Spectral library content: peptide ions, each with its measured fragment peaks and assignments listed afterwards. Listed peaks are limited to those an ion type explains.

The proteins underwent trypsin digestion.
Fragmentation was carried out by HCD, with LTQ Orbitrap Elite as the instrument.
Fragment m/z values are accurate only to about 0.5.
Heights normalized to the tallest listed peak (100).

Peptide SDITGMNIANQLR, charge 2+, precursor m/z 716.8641
• 175.1,"25" "y(1) or a(2)"
• 203.1,"23" "b(2)"
• 316.1,"28" "b(3)"
• 416.2,"21" "y(3)"
• 417.2,"24" "b(4)"
• 456.2,"32" "b(5)-H2O"
• 474.2,"15" "b(5)"
• 530.3,"26" "y(4)"
• 601.2,"76" "y(5)"
• 602.3,"32" "y(5) iso1"
• 714.5,"35" "y(6)"
• 828.6,"71" "y(7)"
• 829.5,"25" "y(7) iso1"
• 832.5,"16" "b(8)"
• 959.5,"32" "y(8)"
• 999.5,"24" "b(10)-H2O or y(9)-NH3"
• 1016.6,"100" "y(9)"
• 1017.6,"36" "y(9) iso1"
• 1117.7,"90" "y(10)"
• 1118.8,"23" "y(10) iso1"
Conf.: near certain, 99%

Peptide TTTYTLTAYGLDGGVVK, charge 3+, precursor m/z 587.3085
• 147.1,"8" "y(1)"
• 175.1,"12" "a(2)"
• 185.2,"23" "b(2)-H2O"
• 203.1,"9" "b(2)"
• 246.2,"11" "y(2)"
• 286.2,"7" "b(3)-H2O"
• 418.4,"7" "b(8)-H2O 2+"
• 449.3,"10" "b(4)-H2O"
• 454.4,"18" "y(9) 2+"
• 459.3,"25" "y(5)"
• 460.3,"7" "y(5) iso1"
• 480.9,"13" "y(10)-H2O 2+"
• 550.3,"9" "b(5)-H2O"
• 568.3,"5" "b(5)"
• 574.4,"44" "y(6)"
• 575.4,"13" "y(6) iso1"
• 647.3,"6" "y(13) 2+"
• 663.3,"7" "b(6)-H2O"
• 687.5,"25" "y(7)"
• 688.5,"9" "y(7) iso1"
• 744.5,"100" "y(8)"
• 745.4,"37" "y(8) iso1"
• 764.4,"11" "b(7)-H2O"
• 835.4,"9" "b(8)-H2O"
• 907.6,"37" "y(9)"
• 908.5,"18" "y(9) iso1"
• 978.6,"15" "y(10)"
• 979.5,"8" "y(10) iso1"
• 1079.6,"6" "y(11)"
Conf.: near certain, 99%